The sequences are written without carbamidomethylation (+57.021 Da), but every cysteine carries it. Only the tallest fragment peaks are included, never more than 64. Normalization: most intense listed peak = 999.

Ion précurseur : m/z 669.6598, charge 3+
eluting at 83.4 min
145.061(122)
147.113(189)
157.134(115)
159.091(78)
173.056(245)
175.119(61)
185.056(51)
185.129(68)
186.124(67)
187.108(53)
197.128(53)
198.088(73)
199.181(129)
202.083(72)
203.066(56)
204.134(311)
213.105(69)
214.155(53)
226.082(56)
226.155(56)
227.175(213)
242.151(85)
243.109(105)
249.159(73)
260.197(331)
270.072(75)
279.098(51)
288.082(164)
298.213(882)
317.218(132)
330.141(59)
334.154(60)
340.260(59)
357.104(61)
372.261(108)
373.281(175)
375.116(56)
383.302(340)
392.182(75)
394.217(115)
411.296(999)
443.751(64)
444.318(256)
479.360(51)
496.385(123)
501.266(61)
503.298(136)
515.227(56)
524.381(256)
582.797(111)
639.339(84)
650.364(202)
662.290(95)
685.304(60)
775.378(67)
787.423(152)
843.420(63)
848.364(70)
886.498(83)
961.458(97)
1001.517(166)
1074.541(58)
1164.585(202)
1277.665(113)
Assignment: DGDSNQLLYDVHFWIGK 0.99
Modifications: none
Elemental formula: C92H131N23O28
Theoretical neutral mass: 2005.9534 Da
Backbone bonds with an ion: 13 of 16
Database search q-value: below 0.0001
Stretches of unproven order: D1-G2, N5-L7
Ion assignments: 145.061 is a2, 147.113 is y1, 159.091 is immonium W, 173.056 is b2, 186.124 is y2-H2O, 187.108 is y2-NH3, 204.134 is y2, 270.072 is b3-H2O, 288.082 is b3, 317.218 is y3, 330.141 is int(SNQ), 357.104 is b4-H2O, 375.116 is b4, 392.182 is int(LYD), 394.217 is y6(2+), 443.751 is y7(2+), 501.266 is y8(2+), 503.298 is y4, 515.227 is int(YDVH), 582.797 is y9(2+), 639.339 is y10(2+), 650.364 is y5, 787.423 is y6, 886.498 is y7, 1001.517 is y8, 1164.585 is y9, 1277.665 is y10

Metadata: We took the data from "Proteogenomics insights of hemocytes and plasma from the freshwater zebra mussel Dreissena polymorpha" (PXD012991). Sample origin: Dreissena polymorpha. Protein cleavage by trypsin. The instrument in this experiment was Q Exactive.